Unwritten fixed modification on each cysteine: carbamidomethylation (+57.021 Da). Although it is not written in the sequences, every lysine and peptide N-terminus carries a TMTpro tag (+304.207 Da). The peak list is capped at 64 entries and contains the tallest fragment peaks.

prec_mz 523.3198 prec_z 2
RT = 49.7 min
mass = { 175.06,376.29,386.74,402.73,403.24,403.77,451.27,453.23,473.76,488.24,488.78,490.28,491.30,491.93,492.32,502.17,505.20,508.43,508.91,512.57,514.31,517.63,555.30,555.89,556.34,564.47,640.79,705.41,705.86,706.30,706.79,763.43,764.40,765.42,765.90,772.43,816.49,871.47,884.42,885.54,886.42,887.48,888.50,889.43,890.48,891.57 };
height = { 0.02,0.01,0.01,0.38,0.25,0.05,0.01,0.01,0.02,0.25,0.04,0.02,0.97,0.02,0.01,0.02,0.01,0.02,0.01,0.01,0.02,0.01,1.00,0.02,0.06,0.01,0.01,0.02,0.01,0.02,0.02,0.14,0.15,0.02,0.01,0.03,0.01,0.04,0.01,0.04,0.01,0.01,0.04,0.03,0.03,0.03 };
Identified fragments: 491.30 (b2), 514.31 (precursor-H2O++), 555.30 (y5), 772.43 (b5), 871.47 (b6)
Assignment: ADPALVR (favoured, 80%) or other (outside chance, 20%)
Observed mass: 1044.625 Da

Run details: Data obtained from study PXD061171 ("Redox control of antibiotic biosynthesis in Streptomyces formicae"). The sample originates from Streptomyces formicae. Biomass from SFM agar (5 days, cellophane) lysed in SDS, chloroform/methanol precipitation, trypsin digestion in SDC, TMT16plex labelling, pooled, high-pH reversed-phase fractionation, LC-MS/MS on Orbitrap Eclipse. Sample details: material: whole-cell biomass; medium: SFM agar; time: 5 days growth. Enzymatic digestion was performed using trypsin. Run on Orbitrap Eclipse, fragmented with CID. Fragment masses are of low resolution, good to about 0.5 m/z.